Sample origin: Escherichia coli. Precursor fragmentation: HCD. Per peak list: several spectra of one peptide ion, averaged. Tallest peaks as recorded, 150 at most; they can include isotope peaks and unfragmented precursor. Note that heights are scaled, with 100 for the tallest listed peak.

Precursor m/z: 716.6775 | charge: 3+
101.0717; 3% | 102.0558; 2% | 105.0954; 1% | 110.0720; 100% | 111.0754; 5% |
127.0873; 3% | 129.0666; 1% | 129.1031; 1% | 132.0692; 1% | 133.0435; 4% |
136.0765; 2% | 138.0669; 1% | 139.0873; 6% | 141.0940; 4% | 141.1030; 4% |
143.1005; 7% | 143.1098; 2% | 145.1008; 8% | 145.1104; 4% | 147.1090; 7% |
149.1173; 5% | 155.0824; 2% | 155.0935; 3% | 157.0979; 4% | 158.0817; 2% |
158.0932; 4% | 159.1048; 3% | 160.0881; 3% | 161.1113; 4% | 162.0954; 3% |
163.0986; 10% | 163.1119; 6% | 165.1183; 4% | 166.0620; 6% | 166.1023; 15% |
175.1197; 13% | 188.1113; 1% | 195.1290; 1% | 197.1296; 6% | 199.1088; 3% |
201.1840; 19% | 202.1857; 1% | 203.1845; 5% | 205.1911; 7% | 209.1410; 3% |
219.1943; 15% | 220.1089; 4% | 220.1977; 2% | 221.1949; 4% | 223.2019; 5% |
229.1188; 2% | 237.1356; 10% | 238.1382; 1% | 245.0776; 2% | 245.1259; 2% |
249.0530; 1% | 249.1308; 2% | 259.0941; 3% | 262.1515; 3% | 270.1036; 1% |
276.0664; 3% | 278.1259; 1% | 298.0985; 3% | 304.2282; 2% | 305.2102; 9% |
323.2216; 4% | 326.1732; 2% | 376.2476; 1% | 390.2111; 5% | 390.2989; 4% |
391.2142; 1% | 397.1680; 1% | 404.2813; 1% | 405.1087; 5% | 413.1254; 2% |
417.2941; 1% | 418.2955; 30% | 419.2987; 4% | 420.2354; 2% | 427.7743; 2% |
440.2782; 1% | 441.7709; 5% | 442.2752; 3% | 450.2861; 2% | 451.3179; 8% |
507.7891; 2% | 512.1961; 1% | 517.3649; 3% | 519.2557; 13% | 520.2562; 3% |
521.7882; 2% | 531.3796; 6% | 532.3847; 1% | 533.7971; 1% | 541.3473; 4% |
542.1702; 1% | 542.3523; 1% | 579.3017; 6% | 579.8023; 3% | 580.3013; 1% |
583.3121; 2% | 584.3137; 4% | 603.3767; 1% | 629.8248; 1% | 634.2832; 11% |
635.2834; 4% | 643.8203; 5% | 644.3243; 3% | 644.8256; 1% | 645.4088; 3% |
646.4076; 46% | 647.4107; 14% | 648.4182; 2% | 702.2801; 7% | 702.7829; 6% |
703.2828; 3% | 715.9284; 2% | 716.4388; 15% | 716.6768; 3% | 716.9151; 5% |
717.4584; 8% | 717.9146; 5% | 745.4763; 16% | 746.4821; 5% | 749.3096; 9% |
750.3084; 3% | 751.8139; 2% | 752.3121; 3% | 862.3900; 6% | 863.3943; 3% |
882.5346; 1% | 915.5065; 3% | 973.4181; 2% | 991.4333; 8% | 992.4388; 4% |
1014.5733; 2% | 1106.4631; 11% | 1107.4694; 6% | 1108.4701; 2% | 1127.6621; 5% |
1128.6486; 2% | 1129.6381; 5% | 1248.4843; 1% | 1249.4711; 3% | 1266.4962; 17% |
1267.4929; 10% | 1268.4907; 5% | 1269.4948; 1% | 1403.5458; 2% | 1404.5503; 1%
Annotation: 175.12 [y_1]; 262.15 [y_2]; 390.21 [y_3]; 519.26 [y_4]; 634.28 [y_5]; 749.31 [y_6]; 862.39 [y_7]; 991.43 [y_8]; 1106.46 [y_9]; 1266.50 [y_10]; 1403.55 [y_11]; 702.28 [y_11++]; 751.81 [y_12++]; 418.30 [b_1]; 531.38 [b_2]; 646.41 [b_3]; 745.48 [b_4]; 882.53 [b_5]; 441.77 [b_5++]; 521.79 [b_6++]; 579.30 [b_7++]; 643.82 [b_8++]; 158.09 [y_1-NH3]; 245.13 [y_2-NH3]; 973.42 [y_8-H2O]; 1248.48 [y_10-H2O]; 1249.47 [y_10-NH3]; 390.30 [a_1]; 716.68 [precursor+++]; 209.14 [VH-CO internal]; 229.12 [ID internal]; 237.14 [VH internal]; 245.08 [DE internal]; 270.10 [HC[Carbamidomethyl]-CO internal]; 276.07 [C[Carbamidomethyl]D internal]; 298.10 [HC[Carbamidomethyl] internal]; 397.17 [VHC[Carbamidomethyl] internal]; 405.11 [C[Carbamidomethyl]DE internal]; 413.13 [HC[Carbamidomethyl]D internal]; 512.20 [DVHC[Carbamidomethyl] internal]; 542.17 [HC[Carbamidomethyl]DE internal]; 101.07 [immonium Q]; 102.06 [immonium E]; 110.07 [immonium H]; 133.04 [immonium C(cam)]; 305.21 [intact tag]; 111.08 [immonium H isotope]; 238.14 [VH internal isotope]; 391.21 [y_3 isotope]; 419.30 [b_1 isotope]; 442.28 [b_5++ isotope]; 520.26 [y_4 isotope]; 532.38 [b_2 isotope]; 579.80 [b_7++ isotope]; 580.30 [b_7++ 2nd isotope]; 635.28 [y_5 isotope]; 644.32 [b_8++ isotope]; 644.83 [b_8++ 2nd isotope]; 647.41 [b_3 isotope]; 648.42 [b_3 2nd isotope]; 702.78 [y_11++ isotope]; 703.28 [y_11++ 2nd isotope]; 746.48 [b_4 isotope]; 750.31 [y_6 isotope]; 752.31 [y_12++ isotope]; 863.39 [y_7 isotope]; 992.44 [y_8 isotope]; 1107.47 [y_9 isotope]; 1108.47 [y_9 2nd isotope]; 1267.49 [y_10 isotope]; 1268.49 [y_10 2nd isotope]; 1269.49 [y_10 3rd isotope]; 1404.55 [y_11 isotope]
Proposed peptide: [iTRAQ8plex]-LIDVHC[Carbamidomethyl]DEIDDEQSR
Est. probability: 99%
Mods: an iTRAQ 8-plex tag on the N-terminus and carbamidomethylation on C6
Formula: C81[13C]7H142N25[15N]O34S
Share of listed intensity explained: 62%
Bonds covered: 14 of 14
Taxon: Escherichia coli